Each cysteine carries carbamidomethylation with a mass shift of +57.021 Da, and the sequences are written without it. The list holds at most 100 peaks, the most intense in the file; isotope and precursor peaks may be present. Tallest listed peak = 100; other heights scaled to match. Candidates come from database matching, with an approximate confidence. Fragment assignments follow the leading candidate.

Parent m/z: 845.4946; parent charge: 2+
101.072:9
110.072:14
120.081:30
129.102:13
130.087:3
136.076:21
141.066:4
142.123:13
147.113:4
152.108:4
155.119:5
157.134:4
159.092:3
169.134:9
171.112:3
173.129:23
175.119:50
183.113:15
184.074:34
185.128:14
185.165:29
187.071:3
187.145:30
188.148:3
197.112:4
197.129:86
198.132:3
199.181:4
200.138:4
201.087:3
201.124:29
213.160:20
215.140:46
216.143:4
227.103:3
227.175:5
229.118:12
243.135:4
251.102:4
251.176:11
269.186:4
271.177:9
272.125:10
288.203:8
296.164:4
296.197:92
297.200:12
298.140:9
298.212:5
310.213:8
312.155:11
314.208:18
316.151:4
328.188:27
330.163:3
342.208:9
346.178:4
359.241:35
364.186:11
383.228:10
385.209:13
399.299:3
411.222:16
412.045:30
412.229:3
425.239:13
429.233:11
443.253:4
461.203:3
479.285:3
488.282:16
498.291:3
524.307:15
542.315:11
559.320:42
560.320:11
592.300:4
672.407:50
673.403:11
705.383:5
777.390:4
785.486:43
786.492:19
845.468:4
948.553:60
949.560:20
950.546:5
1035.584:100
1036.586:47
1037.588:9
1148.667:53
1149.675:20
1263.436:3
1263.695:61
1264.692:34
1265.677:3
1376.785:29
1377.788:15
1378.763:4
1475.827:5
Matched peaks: 136.076 imm Y, 157.134 internal LA-CO, 173.129 internal TV-CO, 175.119 y1, 183.113 internal TV-H2O, 185.128 internal LA, 185.165 internal VL-CO, 187.145 a2, 188.148 a2 isotope, 197.129 b2-H2O, 198.132 b2-H2O isotope, 199.181 internal LL-CO, 201.087 internal AE, 201.124 internal TV, 213.160 internal VL, 215.140 b2, 216.143 b2 isotope, 227.175 internal LL, 229.118 internal LD, 251.102 internal SY, 271.177 y2-NH3, 272.125 internal AEA, 288.203 y2, 296.197 b3-H2O, 297.200 b3-H2O isotope, 298.140 internal DLS-H2O, 298.212 internal LLA, 314.208 b3, 316.151 internal DLS, 328.188 internal VLD, 346.178 internal LSY-H2O, 359.241 y3, 364.186 internal LSY, 385.209 internal LAEA, 429.233 internal TVLD, 488.282 y4, 524.307 b5-H2O, 542.315 b5, 559.320 y5, 560.320 y5 isotope, 672.407 y6, 785.486 y7, 786.492 y7 isotope, 948.553 y8, 949.560 y8 isotope, 1035.584 y9, 1036.586 y9 isotope, 1037.588 y9 2nd isotope, 1148.667 y10, 1149.675 y10 isotope, 1263.695 y11, 1264.692 y11 isotope, 1376.785 y12, 1377.788 y12 isotope
Likeliest peptide: LTVLDLSYLLAEAIR [near certain, 99%]
Mods: none
Theoretical neutral mass: 1688.9713 Da
Precursor mass error: +2.0 ppm
Matched intensity: 79%
Bond coverage: 13 of 14
From protein: Ribose-phosphate pyrophosphokinase 1 (NCU05254, Q7S889)
Species: Neurospora crassa
Neutral mass: 1688.975 Da
Order taken from the database: L1-T2

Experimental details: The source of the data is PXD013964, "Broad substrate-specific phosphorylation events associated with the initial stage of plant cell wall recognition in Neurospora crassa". The sample originates from Neurospora crassa. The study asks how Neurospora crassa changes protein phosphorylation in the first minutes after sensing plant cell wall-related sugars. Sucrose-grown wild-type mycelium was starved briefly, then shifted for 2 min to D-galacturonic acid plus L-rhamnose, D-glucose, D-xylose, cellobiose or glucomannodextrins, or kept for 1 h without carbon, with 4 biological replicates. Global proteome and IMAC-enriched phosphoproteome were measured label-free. Experimental condition: strain: FGSC 2489; genotype: wild type; medium: Vogel's salts, pre-grown on 2% sucrose; treatment: D-galacturonic acid + L-rhamnose; dose: 1 mM each; time: 2 minute. Peptides were generated by digestion with trypsin. The spectra were recorded on Q Exactive.